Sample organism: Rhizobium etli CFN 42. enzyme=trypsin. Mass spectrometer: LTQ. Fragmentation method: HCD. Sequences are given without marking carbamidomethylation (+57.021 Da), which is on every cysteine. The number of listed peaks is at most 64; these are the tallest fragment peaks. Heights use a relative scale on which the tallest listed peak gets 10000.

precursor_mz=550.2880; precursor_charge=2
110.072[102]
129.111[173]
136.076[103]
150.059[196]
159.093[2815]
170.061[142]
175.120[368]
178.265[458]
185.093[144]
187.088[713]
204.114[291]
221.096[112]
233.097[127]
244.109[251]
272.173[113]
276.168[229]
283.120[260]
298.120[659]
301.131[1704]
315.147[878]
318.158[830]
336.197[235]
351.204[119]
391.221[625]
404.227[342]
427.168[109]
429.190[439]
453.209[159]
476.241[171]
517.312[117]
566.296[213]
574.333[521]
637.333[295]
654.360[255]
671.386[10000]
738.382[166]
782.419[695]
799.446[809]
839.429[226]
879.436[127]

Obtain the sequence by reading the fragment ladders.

The precursor m/z of 550.2880 at charge 2+ translates to a neutral mass of 1098.561 Da.

y series, reading in from the C-terminus, initial value water plus a proton (19.018):
y1 175.120: +156.102 = R
y2 276.168: +101.048 = T
y3 404.227: +128.059 = Q
y4 517.312: +113.085 = L/I
y5 574.333: +57.021 = G
y6 671.386: +97.053 = P
y7 799.446: +128.060 = Q
From: last y ion; to: whole peptide (MH+); difference: 300.12 = a gap (could be H + Y, or N + W, in either order)

The b-ion series, read from the N-terminus, with a start of 1.007 (one proton):
b ion 301.131: +300.124 = a gap (could be H + Y, or N + W, in either order)
b ion 429.190: +128.059 = Q

Sequence with mass gaps: [300.124 Da]QPGLQTR. L stands for leucine or isoleucine, which have the same mass.

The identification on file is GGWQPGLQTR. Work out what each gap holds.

GGW weighs 300.122, for the gap of 300.124.
Its calculated mass is 1098.557 Da, and the precursor gives 1098.561.

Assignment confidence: 0.99
Peak labels: Imm-W at 159.093, y1 at 175.120, internal-GW at 244.109, y2 at 276.168, b3-H2O at 283.120, b3 at 301.131, internal-WQ at 315.147, y6^2 at 336.197, y7-H2O^2 at 391.221, y3 at 404.227, b4 at 429.190, y4 at 517.312, y5 at 574.333, y6-NH3 at 654.360, y6 at 671.386, y7-NH3 at 782.419, y7 at 799.446